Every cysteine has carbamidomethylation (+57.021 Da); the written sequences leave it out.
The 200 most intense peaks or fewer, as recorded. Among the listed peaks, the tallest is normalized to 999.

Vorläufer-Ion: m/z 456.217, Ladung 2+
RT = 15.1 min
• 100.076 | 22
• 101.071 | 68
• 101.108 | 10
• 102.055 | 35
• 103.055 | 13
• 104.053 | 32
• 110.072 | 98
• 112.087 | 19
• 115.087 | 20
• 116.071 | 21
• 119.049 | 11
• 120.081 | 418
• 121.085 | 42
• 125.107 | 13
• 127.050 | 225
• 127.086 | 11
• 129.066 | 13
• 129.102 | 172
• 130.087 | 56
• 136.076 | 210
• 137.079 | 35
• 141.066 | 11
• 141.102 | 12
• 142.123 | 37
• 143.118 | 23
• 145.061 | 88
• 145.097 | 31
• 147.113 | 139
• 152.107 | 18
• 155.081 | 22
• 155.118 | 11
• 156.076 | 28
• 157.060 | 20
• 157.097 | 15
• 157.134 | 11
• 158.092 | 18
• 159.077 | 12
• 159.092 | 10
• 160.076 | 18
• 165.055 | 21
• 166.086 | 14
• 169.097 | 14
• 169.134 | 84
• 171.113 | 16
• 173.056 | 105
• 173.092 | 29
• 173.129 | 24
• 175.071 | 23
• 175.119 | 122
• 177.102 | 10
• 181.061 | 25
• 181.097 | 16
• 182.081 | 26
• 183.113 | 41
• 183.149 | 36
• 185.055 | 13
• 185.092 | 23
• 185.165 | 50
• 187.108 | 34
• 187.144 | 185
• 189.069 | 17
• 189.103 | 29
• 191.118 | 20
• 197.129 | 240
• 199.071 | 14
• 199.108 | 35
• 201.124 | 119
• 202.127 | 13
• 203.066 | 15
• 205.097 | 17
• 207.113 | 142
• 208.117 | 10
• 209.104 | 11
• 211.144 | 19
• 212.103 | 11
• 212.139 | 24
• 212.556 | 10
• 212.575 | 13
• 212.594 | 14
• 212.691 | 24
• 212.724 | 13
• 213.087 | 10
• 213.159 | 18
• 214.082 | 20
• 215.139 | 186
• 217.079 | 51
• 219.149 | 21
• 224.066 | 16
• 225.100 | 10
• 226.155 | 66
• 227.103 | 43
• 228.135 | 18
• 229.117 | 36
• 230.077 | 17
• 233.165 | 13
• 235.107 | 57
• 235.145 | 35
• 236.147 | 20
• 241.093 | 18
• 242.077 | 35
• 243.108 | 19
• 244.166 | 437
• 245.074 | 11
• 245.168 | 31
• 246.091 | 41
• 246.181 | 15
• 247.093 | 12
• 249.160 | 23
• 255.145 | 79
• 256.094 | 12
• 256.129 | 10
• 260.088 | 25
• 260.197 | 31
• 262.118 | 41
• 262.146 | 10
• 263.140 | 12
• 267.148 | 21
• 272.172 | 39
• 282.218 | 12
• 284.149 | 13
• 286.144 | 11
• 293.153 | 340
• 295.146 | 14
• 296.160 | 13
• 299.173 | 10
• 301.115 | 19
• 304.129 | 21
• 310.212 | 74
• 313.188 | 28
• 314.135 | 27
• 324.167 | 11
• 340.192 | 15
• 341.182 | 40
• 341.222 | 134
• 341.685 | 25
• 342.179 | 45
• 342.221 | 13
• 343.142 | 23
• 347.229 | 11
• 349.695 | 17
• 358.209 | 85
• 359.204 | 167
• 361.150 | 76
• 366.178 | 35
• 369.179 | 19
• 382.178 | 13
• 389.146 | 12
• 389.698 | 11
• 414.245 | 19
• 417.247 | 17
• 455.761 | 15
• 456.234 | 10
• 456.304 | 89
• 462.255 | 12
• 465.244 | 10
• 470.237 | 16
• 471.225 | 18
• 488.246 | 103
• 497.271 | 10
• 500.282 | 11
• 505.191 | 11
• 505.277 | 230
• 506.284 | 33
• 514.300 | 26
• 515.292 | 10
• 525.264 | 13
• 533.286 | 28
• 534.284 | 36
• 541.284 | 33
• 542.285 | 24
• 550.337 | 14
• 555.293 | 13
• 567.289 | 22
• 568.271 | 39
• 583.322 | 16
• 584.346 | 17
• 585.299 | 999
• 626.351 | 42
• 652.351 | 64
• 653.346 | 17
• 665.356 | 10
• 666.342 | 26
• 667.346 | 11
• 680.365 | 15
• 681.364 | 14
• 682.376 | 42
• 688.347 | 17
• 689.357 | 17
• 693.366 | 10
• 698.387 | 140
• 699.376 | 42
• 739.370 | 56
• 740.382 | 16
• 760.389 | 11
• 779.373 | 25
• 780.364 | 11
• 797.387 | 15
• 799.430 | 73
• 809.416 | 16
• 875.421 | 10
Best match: GDSFFNPK (almost certain, 99%)
Modifications: none | Theoretical neutral mass: 910.4185 Da | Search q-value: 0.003 | Source protein: Elongation factor 2 (EFT1, P32324) | Location: 246-253 | Protein's organism: Saccharomyces cerevisiae | Observed mass: 910.419 Da | Specificity: one end was not made by the enzyme | Residues the ladder does not order: G1-D2
Marked peaks: immonium K 101.108 | immonium F 120.081 | immonium F M+1 121.085 | y1-H2O 129.102 | y1-NH3 130.087 | a2 145.061 | y1 147.113 | b2 173.056 | y2-H2O 226.155 | b3-H2O 242.077 | y2 244.166 | y2 M+1 245.168 | b3 260.088 | y3-NH3 341.182 | y3 358.209 | int(SFF) 382.178 | b4-H2O 389.146 | y4-NH3 488.246 | y4 505.277 | y4 M+1 506.284 | y5 652.351

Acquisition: The sample was obtained from Saccharomyces cerevisiae. Recorded for this sample: material: affinity-purified protein complexes from cell lysate; medium: YPD rich medium; time: grown to OD600 1.0; extract: anti-FLAG or IgG bead affinity purification, on-bead trypsin digest. Protease used: trypsin. Instrument used: Q Exactive HF. Fragmentation used: HCD.